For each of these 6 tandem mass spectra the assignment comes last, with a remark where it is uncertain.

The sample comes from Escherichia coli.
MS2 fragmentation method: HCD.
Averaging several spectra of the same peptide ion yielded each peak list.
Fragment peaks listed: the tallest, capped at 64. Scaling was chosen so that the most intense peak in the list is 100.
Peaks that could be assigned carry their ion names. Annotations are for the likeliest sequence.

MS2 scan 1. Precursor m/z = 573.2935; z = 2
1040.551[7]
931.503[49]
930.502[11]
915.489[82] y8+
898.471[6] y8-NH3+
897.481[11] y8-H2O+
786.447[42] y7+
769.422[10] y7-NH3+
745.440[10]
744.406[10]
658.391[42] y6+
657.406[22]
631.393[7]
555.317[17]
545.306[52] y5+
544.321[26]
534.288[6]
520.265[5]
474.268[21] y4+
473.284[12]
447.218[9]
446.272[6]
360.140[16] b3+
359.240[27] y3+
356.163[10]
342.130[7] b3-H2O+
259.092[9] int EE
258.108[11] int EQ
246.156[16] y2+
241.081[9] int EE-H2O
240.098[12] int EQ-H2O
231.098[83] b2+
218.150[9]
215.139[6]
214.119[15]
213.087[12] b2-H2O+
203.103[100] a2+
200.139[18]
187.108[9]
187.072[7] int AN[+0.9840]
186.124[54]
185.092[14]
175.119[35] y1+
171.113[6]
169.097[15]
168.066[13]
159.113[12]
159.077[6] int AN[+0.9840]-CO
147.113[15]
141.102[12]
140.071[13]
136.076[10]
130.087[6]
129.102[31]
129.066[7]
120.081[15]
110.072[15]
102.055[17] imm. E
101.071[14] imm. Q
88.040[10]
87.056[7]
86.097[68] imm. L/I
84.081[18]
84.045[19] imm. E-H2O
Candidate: TEEQLAN[+0.9840]IAR (prob. 99%)
Formula: C47H80N14O19; Calculated monoisotopic mass: 1144.5724 Da; Backbone bonds with an ion: 8 of 9

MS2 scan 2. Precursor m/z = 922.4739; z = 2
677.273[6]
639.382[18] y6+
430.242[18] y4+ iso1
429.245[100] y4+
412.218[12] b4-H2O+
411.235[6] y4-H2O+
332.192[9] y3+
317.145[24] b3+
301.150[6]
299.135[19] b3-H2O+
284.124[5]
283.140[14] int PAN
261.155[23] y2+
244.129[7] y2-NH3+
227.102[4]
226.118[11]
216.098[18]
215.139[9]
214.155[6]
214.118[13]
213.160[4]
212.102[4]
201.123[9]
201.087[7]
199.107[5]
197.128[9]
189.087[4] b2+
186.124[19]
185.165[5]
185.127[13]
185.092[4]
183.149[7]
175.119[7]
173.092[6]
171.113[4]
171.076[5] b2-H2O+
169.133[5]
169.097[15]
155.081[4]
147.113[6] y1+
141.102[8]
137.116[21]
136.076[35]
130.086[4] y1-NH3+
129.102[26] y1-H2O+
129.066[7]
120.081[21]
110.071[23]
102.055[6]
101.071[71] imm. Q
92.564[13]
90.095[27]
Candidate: TSQLVSQICNMPIPANK (prob. 99%)
Formula: C78H134N22O25S2; Calculated monoisotopic mass: 1842.9332 Da; Backbone bonds with an ion: 7 of 16

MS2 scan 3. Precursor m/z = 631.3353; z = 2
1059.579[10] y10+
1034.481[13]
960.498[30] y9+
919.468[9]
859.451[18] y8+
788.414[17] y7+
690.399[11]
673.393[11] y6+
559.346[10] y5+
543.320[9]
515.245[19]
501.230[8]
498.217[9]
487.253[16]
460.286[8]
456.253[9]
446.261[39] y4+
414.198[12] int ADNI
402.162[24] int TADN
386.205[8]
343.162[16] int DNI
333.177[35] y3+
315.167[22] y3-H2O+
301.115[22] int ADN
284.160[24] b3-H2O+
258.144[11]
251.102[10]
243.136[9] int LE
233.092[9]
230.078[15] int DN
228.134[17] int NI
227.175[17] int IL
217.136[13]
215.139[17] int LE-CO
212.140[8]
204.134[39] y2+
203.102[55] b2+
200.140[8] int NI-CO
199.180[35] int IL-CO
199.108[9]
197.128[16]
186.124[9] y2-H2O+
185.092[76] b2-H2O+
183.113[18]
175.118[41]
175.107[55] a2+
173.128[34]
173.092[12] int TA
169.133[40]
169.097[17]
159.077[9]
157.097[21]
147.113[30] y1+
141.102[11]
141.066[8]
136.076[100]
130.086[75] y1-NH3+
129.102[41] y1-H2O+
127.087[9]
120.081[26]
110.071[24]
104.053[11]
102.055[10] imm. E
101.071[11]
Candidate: TTVTADNILEGK (prob. 99%)
Formula: C53H92N14O21; Calculated monoisotopic mass: 1260.6561 Da; Backbone bonds with an ion: 10 of 11

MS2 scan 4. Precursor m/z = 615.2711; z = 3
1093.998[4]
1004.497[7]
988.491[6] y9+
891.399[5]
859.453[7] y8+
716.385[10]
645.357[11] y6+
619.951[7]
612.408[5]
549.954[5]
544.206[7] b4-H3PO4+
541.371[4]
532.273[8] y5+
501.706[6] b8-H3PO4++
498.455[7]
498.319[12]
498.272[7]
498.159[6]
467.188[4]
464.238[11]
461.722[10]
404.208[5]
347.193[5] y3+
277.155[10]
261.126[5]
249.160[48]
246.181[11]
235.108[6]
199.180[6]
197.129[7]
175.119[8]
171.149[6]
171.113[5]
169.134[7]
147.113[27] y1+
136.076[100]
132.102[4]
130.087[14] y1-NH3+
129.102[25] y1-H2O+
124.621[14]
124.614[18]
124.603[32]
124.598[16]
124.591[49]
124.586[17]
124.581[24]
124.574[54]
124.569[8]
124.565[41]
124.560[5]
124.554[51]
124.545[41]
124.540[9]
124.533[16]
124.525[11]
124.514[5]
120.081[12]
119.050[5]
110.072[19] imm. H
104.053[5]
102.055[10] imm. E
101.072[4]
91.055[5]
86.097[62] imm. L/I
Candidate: S[+79.9663]RTH[+79.9663]LTEDVINAAEK (prob. 40%); else SRTH[+79.9663]LT[+79.9663]EDVINAAEK (prob. 40%); else SRT[+79.9663]H[+79.9663]LTEDVINAAEK (prob. 15%)
The peaks do not settle the modification site.

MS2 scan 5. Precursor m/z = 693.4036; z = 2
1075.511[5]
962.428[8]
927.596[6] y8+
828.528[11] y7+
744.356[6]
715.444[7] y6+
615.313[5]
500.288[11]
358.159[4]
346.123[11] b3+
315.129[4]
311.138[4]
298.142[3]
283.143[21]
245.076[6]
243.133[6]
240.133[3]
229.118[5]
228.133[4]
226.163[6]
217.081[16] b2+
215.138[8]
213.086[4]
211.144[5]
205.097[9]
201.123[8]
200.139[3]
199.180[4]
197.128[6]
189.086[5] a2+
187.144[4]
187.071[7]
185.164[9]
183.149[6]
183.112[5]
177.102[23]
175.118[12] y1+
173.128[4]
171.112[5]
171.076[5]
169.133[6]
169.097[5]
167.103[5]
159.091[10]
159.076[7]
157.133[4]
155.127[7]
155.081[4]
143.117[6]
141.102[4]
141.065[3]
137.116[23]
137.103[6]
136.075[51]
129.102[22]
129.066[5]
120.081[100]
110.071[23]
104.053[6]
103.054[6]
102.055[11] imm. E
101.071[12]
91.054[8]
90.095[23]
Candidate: TDELVIALVKER (prob. 90%)
Formula: C61H108N16O20; Calculated monoisotopic mass: 1384.7926 Da; Backbone bonds with an ion: 6 of 11

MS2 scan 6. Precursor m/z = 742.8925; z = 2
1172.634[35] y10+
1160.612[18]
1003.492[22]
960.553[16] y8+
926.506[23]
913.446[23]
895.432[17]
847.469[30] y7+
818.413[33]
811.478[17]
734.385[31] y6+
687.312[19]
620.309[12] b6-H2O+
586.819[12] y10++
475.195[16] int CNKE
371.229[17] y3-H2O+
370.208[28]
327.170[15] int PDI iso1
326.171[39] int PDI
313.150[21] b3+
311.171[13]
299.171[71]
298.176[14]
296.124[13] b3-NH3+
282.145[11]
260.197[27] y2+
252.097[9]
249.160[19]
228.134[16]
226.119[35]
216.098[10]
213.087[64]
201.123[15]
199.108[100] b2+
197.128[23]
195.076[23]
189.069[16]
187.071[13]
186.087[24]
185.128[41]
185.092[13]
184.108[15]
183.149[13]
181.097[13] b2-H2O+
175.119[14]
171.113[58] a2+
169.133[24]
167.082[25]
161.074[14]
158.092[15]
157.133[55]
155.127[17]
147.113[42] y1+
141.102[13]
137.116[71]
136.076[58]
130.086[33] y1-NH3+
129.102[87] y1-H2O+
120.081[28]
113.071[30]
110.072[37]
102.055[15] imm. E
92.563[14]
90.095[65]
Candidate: TPNPDILCNKEIK (prob. 99%)
Formula: C64H109N17O21S; Calculated monoisotopic mass: 1483.7705 Da; Backbone bonds with an ion: 7 of 12